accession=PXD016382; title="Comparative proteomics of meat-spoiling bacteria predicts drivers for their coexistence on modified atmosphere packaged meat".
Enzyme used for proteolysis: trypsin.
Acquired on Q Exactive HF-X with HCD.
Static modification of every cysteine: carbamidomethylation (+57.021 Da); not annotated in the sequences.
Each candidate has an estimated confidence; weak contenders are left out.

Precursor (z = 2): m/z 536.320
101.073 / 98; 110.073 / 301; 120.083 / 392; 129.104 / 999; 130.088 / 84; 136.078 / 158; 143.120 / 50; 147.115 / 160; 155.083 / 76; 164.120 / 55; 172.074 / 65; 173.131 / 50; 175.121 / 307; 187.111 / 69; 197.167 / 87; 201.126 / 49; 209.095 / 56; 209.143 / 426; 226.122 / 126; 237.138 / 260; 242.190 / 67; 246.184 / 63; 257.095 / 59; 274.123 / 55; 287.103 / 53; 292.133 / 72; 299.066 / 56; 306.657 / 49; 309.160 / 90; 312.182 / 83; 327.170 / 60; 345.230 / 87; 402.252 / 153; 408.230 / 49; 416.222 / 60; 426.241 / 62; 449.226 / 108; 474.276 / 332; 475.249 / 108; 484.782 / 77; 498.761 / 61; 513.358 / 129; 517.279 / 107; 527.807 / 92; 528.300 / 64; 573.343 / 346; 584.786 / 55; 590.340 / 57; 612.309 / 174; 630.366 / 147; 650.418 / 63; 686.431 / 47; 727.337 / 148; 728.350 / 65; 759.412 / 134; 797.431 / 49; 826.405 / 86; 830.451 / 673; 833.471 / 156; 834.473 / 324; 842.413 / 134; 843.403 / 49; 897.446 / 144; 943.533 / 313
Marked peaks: 175.121 is y1 | 402.252 is y3 | 517.279 is y4 | 630.366 is y5 | 759.412 is y6 | 830.451 is y7 | 943.533 is y8 | 242.190 is b2 | 527.807 is precursor-NH3²⁺
Leading candidate: KLAEIDINR
Est. probability: 0.99
Not ruled out: none in contention
Formula: C46H82N14O15
Calculated monoisotopic mass: 1070.6084 Da
Intensity explained: 22%
Cleavages seen: 7 of 8
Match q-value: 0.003
Source protein: Large ribosomal subunit protein bL20 (rplT, A0AAW9K674)
Species: Carnobacterium maltaromaticum
Peptide ends: one end was not made by the enzyme
Stretches of unproven order: I7-N8